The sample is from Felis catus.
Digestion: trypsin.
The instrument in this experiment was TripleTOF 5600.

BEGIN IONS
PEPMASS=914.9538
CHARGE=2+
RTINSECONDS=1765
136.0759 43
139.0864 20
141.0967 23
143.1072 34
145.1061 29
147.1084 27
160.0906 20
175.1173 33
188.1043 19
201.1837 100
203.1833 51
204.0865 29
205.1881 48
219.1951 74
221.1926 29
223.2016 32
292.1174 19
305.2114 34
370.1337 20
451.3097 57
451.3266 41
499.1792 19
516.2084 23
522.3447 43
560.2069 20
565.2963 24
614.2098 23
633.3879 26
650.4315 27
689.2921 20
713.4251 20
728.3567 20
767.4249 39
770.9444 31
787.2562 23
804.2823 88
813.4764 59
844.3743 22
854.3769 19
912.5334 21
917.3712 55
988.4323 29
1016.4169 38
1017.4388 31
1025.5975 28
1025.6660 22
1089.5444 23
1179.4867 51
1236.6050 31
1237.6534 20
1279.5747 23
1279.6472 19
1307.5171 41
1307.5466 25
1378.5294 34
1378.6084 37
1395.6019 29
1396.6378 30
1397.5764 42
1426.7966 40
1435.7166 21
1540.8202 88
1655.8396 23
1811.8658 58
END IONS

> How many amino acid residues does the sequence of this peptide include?
Peptide length = 12 residues.

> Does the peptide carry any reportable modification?
Yes. On the peptide: acetylation on the N-terminus and an iTRAQ 8-plex tag on K12.

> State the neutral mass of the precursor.
The expression (m/z − 1.00728) × 2 evaluates to 1827.893 Da.

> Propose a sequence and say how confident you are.
[Acetyl]-MDDREDLVYQAK[iTRAQ8plex]
Posterior probability: 0.99
Lower-ranked matches: none found

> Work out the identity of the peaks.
{"y1": 451.3266, "y2": 522.3447, "y4": 813.4764, "y5": 912.5334, "y10": 1540.8202, "y11": 1655.8396, "b4": 560.2069, "b6": 804.2823, "b7": 917.3712, "b8": 1016.4169, "b9": 1179.4867, "b10": 1307.5466, "b11": 1378.6084, "y3-NH3": 633.3879, "b6-NH3": 787.2562, "a8": 988.4323, "immonium Y": 136.0759, "tag ion": 305.2114}